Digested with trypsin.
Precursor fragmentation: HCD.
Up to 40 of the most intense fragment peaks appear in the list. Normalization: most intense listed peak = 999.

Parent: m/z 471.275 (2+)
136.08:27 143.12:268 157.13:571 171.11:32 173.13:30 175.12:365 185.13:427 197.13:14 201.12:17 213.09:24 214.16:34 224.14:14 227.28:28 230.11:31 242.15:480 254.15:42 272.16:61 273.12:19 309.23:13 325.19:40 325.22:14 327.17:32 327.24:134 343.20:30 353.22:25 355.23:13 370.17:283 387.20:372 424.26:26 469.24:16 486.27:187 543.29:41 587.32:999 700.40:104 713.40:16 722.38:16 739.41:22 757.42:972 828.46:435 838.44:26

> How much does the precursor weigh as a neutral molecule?
Using (m/z − 1.00728) × 2, the mass is 940.535 Da.

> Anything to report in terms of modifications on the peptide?
None to report.

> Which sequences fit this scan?
LAGITVPDR (secure)

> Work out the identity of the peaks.
143.12: internal GI-CO, 157.13: a2, 171.11: internal GI, 173.13: internal TV-CO, 175.12: y1, 185.13: b2, 197.13: internal VP, 201.12: internal TV, 213.09: internal PD, 214.16: a3, 224.14: b3-H2O, 242.15: b3, 254.15: internal GIT-H2O, 272.16: internal GIT, 273.12: y2-NH3, 327.24: a4, 343.20: internal AGIT, 355.23: b4, 370.17: y3-NH3, 387.20: y3, 469.24: y4-NH3, 486.27: y4, 587.32: y5, 700.40: y6, 739.41: y7-H2O, 757.42: y7, 828.46: y8